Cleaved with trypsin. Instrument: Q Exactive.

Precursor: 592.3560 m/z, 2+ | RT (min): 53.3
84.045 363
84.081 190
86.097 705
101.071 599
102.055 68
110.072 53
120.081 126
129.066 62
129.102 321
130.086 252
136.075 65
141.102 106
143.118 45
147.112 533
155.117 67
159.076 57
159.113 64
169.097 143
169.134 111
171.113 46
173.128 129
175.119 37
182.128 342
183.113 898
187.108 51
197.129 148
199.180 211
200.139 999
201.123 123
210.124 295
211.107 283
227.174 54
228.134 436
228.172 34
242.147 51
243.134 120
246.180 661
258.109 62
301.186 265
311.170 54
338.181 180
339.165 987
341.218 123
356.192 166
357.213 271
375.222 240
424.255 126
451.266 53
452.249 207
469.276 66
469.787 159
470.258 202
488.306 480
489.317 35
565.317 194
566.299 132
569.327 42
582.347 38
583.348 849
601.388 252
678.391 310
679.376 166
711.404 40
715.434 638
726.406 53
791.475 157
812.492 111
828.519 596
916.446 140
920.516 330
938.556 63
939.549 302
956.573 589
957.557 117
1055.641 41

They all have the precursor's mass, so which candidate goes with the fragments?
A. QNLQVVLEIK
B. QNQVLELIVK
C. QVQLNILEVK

C, which is QVQLNILEVK.

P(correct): 99%
Fragment matches: 84.05 is E-H2O immonium, 84.08 is K-NH3 immonium, 86.10 is L/I immonium, 101.07 is a1, 102.06 is E immonium, 129.10 is y1-H2O, 130.09 is y1-NH3, 147.11 is y1, 199.18 is IL-CO internal, 200.14 is a2, 210.12 is b2-H2O, 211.11 is b2-NH3, 227.17 is IL internal, 228.13 is b2, 242.15 is QL internal, 243.13 is LE internal, 246.18 is y2, 338.18 is b3-H2O, 339.17 is b3-NH3, 341.22 is VQL internal, 356.19 is b3, 357.21 is y3-H2O, 375.22 is y3, 451.27 is b4-H2O, 452.25 is b4-NH3, 469.28 is b4, 469.79 is y8-H2O²⁺, 470.26 is NILE internal, 488.31 is y4, 566.30 is b5-NH3, 583.35 is p-H2O²⁺, 601.39 is y5, 678.39 is b6-H2O, 679.38 is b6-NH3, 715.43 is y6, 791.48 is b7-H2O, 828.52 is y7, 920.52 is b8-H2O, 938.56 is y8-H2O, 939.55 is y8-NH3, 956.57 is y8, 1055.64 is y9